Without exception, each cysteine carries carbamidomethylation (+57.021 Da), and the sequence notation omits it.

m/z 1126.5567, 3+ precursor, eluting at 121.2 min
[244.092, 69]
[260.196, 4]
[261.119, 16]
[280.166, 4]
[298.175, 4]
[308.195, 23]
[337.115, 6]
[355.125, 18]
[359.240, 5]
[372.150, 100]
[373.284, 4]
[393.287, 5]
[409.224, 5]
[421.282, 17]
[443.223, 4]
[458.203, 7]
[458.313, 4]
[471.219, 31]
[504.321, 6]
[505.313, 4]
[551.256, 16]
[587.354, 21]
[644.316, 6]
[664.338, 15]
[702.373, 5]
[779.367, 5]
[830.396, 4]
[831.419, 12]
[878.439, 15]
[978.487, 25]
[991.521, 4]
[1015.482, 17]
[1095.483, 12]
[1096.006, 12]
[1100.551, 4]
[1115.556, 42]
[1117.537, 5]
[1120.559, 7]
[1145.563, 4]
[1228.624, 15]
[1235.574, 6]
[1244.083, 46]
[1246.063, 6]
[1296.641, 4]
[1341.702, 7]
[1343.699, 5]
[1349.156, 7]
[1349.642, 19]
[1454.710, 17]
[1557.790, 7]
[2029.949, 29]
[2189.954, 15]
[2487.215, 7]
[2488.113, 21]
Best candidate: DQQVPLPIPTVCPSCQSELIHFEDEVALR
Probability: 99%
Lower-ranked matches: n/a
Modified residues: only the fixed ones; Elemental formula: C147H233N39O48S2; Error: +1.5 ppm; Bonds covered: 17 of 28; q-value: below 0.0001; From protein: DNA ligase (ligA, Q8DT49); Protein positions: 384-412; Observed mass: 3376.648 Da; Order taken from the database: D1-Q2, P5-L6, P7-I8, P9-V11, P13-Q16, S17-E18, A27-R29
Annotated peaks: b2 (244.09) | internal PTV-H2O (280.17) | internal PTV (298.18) | internal PLP (308.20) | b3-NH3 (355.13) | y3 (359.24) | b3 (372.15) | internal PLPI (421.28) | a4 (443.22) | internal PTVC (458.20) | y4 (458.31) | b4 (471.22) | b5-NH3 (551.26) | y5 (587.35) | b6-NH3 (664.34) | y6 (702.37) | y7 (831.42) | y8 (978.49) | y17²⁺ (1015.48) | y18²⁺ (1095.48) | y9 (1115.56) | p-H2O³⁺ (1120.56) | y10 (1228.62) | y21-NH3²⁺ (1235.57) | y21²⁺ (1244.08) | y11 (1341.70) | y23²⁺ (1349.16) | y13 (1557.79) | y17 (2029.95) | y18 (2189.95)

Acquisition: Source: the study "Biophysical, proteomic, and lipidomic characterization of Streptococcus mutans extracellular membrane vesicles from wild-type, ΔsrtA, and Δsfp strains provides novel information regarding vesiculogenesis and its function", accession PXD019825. Organism of origin: Streptococcus mutans serotype C. Digestion was done with trypsin. The mass spectrometer used for acquisition was Q Exactive HF.